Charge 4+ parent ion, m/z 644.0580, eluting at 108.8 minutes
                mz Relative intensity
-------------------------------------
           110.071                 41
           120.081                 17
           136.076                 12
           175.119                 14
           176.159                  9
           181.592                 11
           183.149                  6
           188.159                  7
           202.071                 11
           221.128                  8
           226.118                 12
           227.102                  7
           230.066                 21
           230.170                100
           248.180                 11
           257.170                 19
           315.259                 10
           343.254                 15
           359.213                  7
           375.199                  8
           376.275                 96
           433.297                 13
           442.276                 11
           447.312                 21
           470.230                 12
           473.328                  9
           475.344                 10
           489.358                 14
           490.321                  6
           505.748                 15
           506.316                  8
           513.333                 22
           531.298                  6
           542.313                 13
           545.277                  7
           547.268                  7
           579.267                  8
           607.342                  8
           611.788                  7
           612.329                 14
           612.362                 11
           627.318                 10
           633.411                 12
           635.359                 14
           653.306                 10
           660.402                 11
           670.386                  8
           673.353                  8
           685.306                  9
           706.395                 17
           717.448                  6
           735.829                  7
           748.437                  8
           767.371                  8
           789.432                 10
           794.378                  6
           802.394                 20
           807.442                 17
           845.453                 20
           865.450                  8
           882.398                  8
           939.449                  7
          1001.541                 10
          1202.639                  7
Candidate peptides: {"[TMT6plex]-PSQMEHAM[Oxidation]ETMM[Oxidation]FTFHK[TMT6plex]": "50%", "[TMT6plex]-PSQMEHAM[Oxidation]ETM[Oxidation]MFTFHK[TMT6plex]": "40%", "[TMT6plex]-PSQMEHAMETM[Oxidation]M[Oxidation]FTFHK[TMT6plex]": "5%"}
Protein: Protein S100-A10 (S100A10, P04163) | Position in protein: 2-18 | Precursor neutral mass: 2572.203 Da
Identified fragments (first sequence): 110.071 [Imm-H]; 120.081 [Imm-F]; 230.170 [whole tag]; 257.170 [y2^2+]; 376.275 [y1]; 470.230 [b6^2+]; 505.748 [b7^2+]; 513.333 [y2]; 542.313 [b3]; 579.267 [b8^2+]; 660.402 [y3]; 673.353 [b4]; 685.306 [b10-H2O^2+]; 802.394 [b5]; 939.449 [b6]

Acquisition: Sample organism: Sus scrofa domesticus. Sample details: material: lung tissue; tmt mix: control and hydrogen sulfide inhalation lung samples; fraction: fraction 4. Protease: trypsin. Which instrument and fragmentation? Orbitrap Fusion Lumos and HCD.